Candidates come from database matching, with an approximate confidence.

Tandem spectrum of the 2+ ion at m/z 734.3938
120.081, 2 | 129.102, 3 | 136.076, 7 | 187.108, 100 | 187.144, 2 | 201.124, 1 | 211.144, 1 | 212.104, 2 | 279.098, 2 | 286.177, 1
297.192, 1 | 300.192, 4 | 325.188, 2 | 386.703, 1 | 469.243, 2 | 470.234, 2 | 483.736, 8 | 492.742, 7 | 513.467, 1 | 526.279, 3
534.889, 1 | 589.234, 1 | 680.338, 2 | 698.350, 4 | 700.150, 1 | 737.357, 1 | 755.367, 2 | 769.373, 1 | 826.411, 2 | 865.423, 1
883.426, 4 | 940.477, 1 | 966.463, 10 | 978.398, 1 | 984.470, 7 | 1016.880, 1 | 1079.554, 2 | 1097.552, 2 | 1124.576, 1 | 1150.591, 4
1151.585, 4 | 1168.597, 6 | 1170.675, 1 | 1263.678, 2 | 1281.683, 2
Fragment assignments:
- y2, 187.108
- y3, 300.192
- b3, 212.104
- b4, 325.188
- b6, 469.243
- b8, 698.350
- b9, 755.367
- b10, 883.426
- b11, 984.470
- b12, 1097.552
- b13, 1168.597
- b14, 1281.683
- b8-H2O, 680.338
- b9-H2O, 737.357
- b10-H2O, 865.423
- b11-H2O, 966.463
- b12-H2O, 1079.554
- b13-H2O, 1150.591
- b13-NH3, 1151.585
- b14-H2O, 1263.678
- a4, 297.192
- internal-LP, 211.144
- internal-TIA, 286.177
First choice: GPGLGSTQGQTIALPA [secure]
Modifications: none; Chemical formula: C63H106N18O22; Calculated monoisotopic mass: 1466.7729 Da; Matched intensity: 76%; Bonds covered: 10 of 15; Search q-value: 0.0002; Source protein: Transcriptional activator protein Pur-alpha (PURA, Q00577); Residues: 177-192; Termini: one end was not made by the enzyme; Stretches of unproven order: G1-G3, G5-S6, T7-Q8, P15-A16

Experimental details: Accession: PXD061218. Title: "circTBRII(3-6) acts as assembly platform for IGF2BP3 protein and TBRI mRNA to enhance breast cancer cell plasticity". Sampled organism(s): Homo sapiens. Sample conditions: strain: MDA-MB-231; material: cell lysate; extract: RNA pull-down with biotinylated antisense probe, on-bead tryptic digest. Proteolytic enzyme: trypsin. The fragmentation method was HCD, and the measurements were made on Orbitrap Exploris 480.